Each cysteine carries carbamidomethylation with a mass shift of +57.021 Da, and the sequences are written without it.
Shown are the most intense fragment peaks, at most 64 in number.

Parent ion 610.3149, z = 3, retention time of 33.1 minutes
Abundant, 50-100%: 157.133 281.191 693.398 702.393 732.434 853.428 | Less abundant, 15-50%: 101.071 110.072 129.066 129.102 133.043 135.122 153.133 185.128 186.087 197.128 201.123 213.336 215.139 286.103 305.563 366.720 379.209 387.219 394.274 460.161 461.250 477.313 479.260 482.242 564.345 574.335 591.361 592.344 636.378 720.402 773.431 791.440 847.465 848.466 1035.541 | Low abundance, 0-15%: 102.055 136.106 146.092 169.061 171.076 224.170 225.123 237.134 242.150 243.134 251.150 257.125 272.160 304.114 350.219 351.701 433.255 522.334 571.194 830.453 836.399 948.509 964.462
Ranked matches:
  EIVHIQAGQCGNQIGAK(+6), probability 45%
  EIVHLQAGQCGNQIGAK(+6), probability 45%
Measured neutral mass: 1827.923 Da
Peak labels for the first candidate: 693.40 = y7 | 281.19 = y3 | 853.43 = y8 | 702.39 = b6-H2O | 133.04 = imm. C(cam) | 101.07 = imm. Q | 215.14 = a2 | 461.25 = b4-H2O | 574.34 = b5-H2O | 129.07 = internal AG | 135.12 = y1-H2O | 394.27 = y4 | 153.13 = y1 | 110.07 = imm. H | 479.26 = b4 | 773.43 = b7-H2O | 592.34 = b5 | 186.09 = internal GQ | 848.47 = b8 | 720.40 = b6 | 387.22 = b7-H2O^2 | 460.16 = internal QCGN | 791.44 = b7 | 636.38 = y6 | 379.21 = internal HIQ | 237.13 = internal VH | 836.40 = y8-NH3 | 136.11 = y1-NH3 | 830.45 = b8-H2O | 224.17 = y2 | 251.15 = internal HI | 964.46 = y9-NH3 | 257.13 = internal QAG | 243.13 = b2 | 350.22 = internal IVH | 351.70 = b6-H2O^2 | 225.12 = b2-H2O | 522.33 = y5 | 242.15 = internal IQ | 102.06 = a1

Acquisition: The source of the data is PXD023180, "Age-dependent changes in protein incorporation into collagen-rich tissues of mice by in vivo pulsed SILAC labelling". Sampled organism(s): Mus musculus. The sample: treatment: pulsed SILAC heavy lysine diet. The protein sample was treated with trypsin for digestion. Spectra were acquired by HCD fragmentation.